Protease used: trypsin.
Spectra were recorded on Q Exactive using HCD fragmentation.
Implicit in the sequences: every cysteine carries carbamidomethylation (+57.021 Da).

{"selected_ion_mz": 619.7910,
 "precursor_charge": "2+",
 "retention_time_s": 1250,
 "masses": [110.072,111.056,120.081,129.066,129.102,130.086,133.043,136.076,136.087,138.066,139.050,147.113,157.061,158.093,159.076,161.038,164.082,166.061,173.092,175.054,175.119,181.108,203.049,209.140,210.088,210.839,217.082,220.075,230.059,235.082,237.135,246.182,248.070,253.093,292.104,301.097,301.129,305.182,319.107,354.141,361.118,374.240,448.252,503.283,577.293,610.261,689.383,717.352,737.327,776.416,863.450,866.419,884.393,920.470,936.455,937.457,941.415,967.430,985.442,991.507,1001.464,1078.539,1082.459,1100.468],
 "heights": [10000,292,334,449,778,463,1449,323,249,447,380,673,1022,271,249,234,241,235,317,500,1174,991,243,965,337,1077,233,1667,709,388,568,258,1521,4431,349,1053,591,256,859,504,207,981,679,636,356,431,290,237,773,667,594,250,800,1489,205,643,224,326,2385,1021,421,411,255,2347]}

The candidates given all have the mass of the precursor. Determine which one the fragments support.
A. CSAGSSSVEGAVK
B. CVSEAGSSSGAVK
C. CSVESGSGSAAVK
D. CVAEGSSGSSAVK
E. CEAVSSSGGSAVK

Choose A, CSAGSSSVEGAVK.

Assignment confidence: confident, 99%
Fragment annotation: 147.11 -> y1 | 246.18 -> y2 | 374.24 -> y4 | 503.28 -> y5 | 689.38 -> y7 | 776.42 -> y8 | 863.45 -> y9 | 920.47 -> y10 | 991.51 -> y11 | 1078.54 -> y12 | 248.07 -> b2 | 319.11 -> b3 | 129.10 -> y1-H2O | 130.09 -> y1-NH3 | 230.06 -> b2-H2O | 301.10 -> b3-H2O | 133.04 -> a1 | 220.08 -> a2